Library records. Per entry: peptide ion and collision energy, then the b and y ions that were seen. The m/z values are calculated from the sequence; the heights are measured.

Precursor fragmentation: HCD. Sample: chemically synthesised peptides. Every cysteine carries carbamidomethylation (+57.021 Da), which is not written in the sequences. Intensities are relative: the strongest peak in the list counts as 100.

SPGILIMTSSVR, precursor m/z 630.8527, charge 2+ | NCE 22
- 906.5077: 100 "y8"
- 793.4236: 71 "y7"
- 680.3396: 50 "y6"
- 355.1976: 47 "b4"
- 468.2816: 44 "b5"
- 581.3657: 28 "b6"
- 242.1135: 21 "b3"
- 549.2991: 20 "y5"
- 587.3367: 15 "y11++"
- 1076.6133: 15 "y10"
- 712.4062: 14 "b7"
- 175.1190: 9 "y1"
- 185.0921: 9 "b2"
- 448.2514: 9 "y4"
- 361.2194: 7 "y3"
- 1019.5918: 4 "y9"
- 274.1874: 3 "y2"

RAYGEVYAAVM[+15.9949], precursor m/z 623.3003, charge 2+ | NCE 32
- 166.0532: 100 "y1"
- 981.4789: 73 "b9"
- 265.1216: 44 "y2"
- 910.4418: 39 "b8"
- 676.3413: 31 "b6"
- 839.4046: 31 "b7"
- 1080.5472: 24 "b10"
- 420.2060: 13 "b7++"
- 455.7245: 11 "b8++"
- 577.2729: 11 "b5"
- 336.1588: 7 "y3"
- 407.1959: 3 "y4"
- 338.6743: 1 "b6++"

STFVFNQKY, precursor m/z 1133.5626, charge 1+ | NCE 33
- 336.1554: 100 "b3"
- 435.2238: 82 "b4"
- 552.2776: 47 "y4"
- 699.3461: 41 "y5"
- 310.1761: 39 "y2"
- 582.2922: 20 "b5"
- 438.2347: 14 "y3"
- 824.3937: 14 "b7"
- 696.3351: 11 "b6"
- 798.4145: 11 "y6"
- 189.0870: 6 "b2"
- 945.4828: 5 "y7"

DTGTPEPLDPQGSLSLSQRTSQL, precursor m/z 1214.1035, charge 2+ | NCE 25
- 1027.0316: 100 "y19++"
- 913.9839: 54 "y17++"
- 926.4102: 36 "b9"
- 601.2464: 27 "b6"
- 819.4319: 24 "y7"
- 375.1510: 21 "b4"
- 1019.5480: 16 "y9"
- 1501.7969: 14 "y14"
- 811.3832: 13 "b8"
- 1106.0662: 13 "y21++"
- 932.5160: 8 "y8"
- 1276.6855: 8 "y12"
- 604.3413: 6 "y5"
- 732.3999: 6 "y6"
- 751.4021: 6 "y14++"
- 1077.5555: 6 "y20++"
- 1148.5563: 6 "b22++"
- 1132.6321: 5 "y10"
- 1151.5215: 5 "b11"
- 217.0819: 3 "b2"
- 260.1605: 3 "y2"
- 1041.0109: 3 "b20++"
- 1084.5270: 3 "b21++"
- 1219.6641: 3 "y11"
- 1156.5901: 2 "y22++"

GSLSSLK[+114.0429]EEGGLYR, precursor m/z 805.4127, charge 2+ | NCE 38
- 823.3945: 100 "y7"
- 1065.5323: 76 "y8"
- 565.3093: 66 "y5"
- 694.3519: 59 "y6"
- 1265.6484: 37 "y10"
- 1352.6804: 33 "y11"
- 1178.6165: 30 "y9"
- 175.1190: 26 "y1"
- 338.1823: 12 "y2"
- 508.2878: 10 "y4"
- 258.1448: 8 "b3"
- 345.1768: 7 "b4"
- 533.2698: 7 "y8++"
- 451.2664: 5 "y3"
- 145.0608: 4 "b2"
- 589.8118: 3 "y9++"
- 432.2089: 2 "b5"
- 545.2930: 2 "b6"
- 1465.7645: 2 "y12"

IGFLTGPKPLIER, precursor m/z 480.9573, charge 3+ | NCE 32
- 664.3903: 100 "y12++"
- 505.8033: 31 "y9++"
- 635.8795: 25 "y11++"
- 627.3824: 24 "y5"
- 562.3453: 21 "y10++"
- 909.5516: 17 "y8"
- 1010.5993: 13 "y9"
- 455.2794: 12 "y8++"
- 852.5302: 12 "y7"
- 175.1190: 9 "y1"
- 318.1812: 7 "b3"
- 171.1128: 6 "b2"
- 304.1616: 2 "y2"
- 417.2456: 2 "y3"
- 426.7687: 2 "y7++"
- 530.3297: 2 "y4"
- 755.4774: 2 "y6"
- 1123.6833: 2 "y10"
- 314.1949: 1 "y5++"
- 911.5349: 1 "b9"

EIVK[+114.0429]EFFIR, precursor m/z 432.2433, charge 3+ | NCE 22
- 435.2714: 100 "y3"
- 582.3398: 63 "y4"
- 477.2638: 45 "y6++"
- 526.7980: 42 "y7++"
- 711.3824: 29 "y5"
- 288.2030: 28 "y2"
- 583.3400: 19 "y8++"
- 291.6736: 16 "y4++"
- 175.1190: 9 "y1"
- 218.1394: 8 "y3++"
- 243.1339: 7 "b2"
- 584.3402: 2 "b4"
- 713.3828: 2 "b5"
- 430.7292: 1 "b6++"

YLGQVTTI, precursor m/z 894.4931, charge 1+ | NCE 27
- 462.2347: 100 "b4"
- 561.3031: 81 "b5"
- 277.1547: 56 "b2"
- 662.3508: 25 "b6"
- 763.3985: 15 "b7"
- 334.1761: 10 "b3"
- 233.1496: 9 "y2"
- 433.2657: 7 "y4"
- 618.3457: 7 "y6"
- 731.4298: 2 "y7"

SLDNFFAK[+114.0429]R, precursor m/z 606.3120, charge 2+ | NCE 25
- 635.3624: 100 "y4"
- 1011.5007: 59 "y7"
- 488.2939: 44 "y3"
- 782.4308: 38 "y5"
- 201.1234: 36 "b2"
- 506.2540: 33 "y7++"
- 896.4737: 29 "y6"
- 316.1503: 22 "b3"
- 577.2617: 20 "b5"
- 175.1190: 18 "y1"
- 417.2568: 16 "y2"
- 430.1932: 13 "b4"
- 562.7960: 7 "y8++"
- 448.7405: 5 "y6++"
- 1037.5051: 4 "b8"
- 391.7190: 3 "y5++"
- 724.3301: 2 "b6"
- 795.3672: 1 "b7"

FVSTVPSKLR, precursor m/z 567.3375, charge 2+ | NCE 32
- 887.5309: 100 "y8"
- 600.3828: 93 "y5"
- 247.1441: 25 "b2"
- 800.4988: 15 "y7"
- 699.4512: 13 "y6"
- 444.2691: 12 "y8++"
- 300.6950: 6 "y5++"
- 175.1190: 5 "y1"
- 334.1761: 4 "b3"
- 493.8033: 4 "y9++"
- 986.5993: 4 "y9"
- 435.2238: 3 "b4"
- 350.2292: 2 "y6++"
- 503.3300: 2 "y4"